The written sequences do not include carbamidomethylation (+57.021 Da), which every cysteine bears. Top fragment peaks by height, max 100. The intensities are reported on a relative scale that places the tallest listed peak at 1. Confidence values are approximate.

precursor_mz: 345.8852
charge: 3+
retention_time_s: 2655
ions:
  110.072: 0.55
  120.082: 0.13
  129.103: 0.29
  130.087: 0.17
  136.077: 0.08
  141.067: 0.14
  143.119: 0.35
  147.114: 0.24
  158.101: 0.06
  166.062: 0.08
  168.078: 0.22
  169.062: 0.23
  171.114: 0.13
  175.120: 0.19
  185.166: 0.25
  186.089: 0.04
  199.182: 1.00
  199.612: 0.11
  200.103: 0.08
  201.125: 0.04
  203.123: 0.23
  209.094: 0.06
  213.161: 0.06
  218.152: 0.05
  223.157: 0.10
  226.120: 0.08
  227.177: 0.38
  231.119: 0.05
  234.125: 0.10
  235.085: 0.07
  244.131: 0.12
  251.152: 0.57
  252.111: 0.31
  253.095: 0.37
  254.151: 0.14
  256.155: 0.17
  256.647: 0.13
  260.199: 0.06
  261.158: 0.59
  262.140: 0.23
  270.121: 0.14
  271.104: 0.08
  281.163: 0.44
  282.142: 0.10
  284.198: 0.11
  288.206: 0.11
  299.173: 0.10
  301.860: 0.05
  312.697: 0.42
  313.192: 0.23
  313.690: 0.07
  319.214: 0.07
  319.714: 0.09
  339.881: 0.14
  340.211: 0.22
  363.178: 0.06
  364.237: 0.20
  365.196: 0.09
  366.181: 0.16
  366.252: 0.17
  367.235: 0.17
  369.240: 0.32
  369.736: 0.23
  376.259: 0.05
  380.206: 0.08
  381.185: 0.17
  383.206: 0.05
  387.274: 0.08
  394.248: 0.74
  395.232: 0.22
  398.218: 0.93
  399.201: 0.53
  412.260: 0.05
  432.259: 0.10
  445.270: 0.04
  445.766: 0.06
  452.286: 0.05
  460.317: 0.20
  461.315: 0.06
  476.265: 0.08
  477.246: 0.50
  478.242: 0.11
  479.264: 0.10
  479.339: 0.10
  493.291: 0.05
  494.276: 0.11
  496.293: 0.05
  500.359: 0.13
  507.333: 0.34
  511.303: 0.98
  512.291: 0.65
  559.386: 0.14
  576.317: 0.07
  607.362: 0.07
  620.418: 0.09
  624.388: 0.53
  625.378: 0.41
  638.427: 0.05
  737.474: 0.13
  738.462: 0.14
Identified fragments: 147.114 [y1]; 261.158 [y2]; 398.218 [y3]; 199.612 [y3 2+]; 511.303 [y4]; 256.155 [y4 2+]; 624.388 [y5]; 312.697 [y5 2+]; 737.474 [y6]; 369.240 [y6 2+]; 186.089 [b2]; 299.173 [b3]; 412.260 [b4]; 638.427 [b6]; 445.270 [b8 2+]; 129.103 [y1-H2O]; 130.087 [y1-NH3]; 244.131 [y2-NH3]; 380.206 [y3-H2O]; 493.291 [y4-H2O]; 494.276 [y4-NH3]; 607.362 [y5-NH3]; 168.078 [b2-H2O]; 169.062 [b2-NH3]; 281.163 [b3-H2O]; 394.248 [b4-H2O]; 395.232 [b4-NH3]; 507.333 [b5-H2O]; 620.418 [b6-H2O]; 339.881 [precursor-H2O 3+]; 340.211 [precursor-NH3 3+]; 143.119 [GL-CO internal]; 171.114 [GL internal]; 199.182 [LL-CO internal]; 223.157 [LH-CO internal]; 227.177 [LL internal]; 251.152 [LH internal]; 252.111 [HN internal]; 284.198 [GLL internal]; 364.237 [LLH internal]; 365.196 [LHN internal]; 110.072 [Imm-H]
Candidates, best first:
#1 QGLLLLHNK - secure
Modifications: none
Matched intensity: 59%
Bonds covered: 7 of 8
Protein: Tubby-related protein 2 (TULP2, O00295)
Species: Homo sapiens
Measured neutral mass: 1034.634 Da

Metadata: The analysed material came from Homo sapiens. Digestion enzyme: trypsin. The spectra were recorded with HCD fragmentation.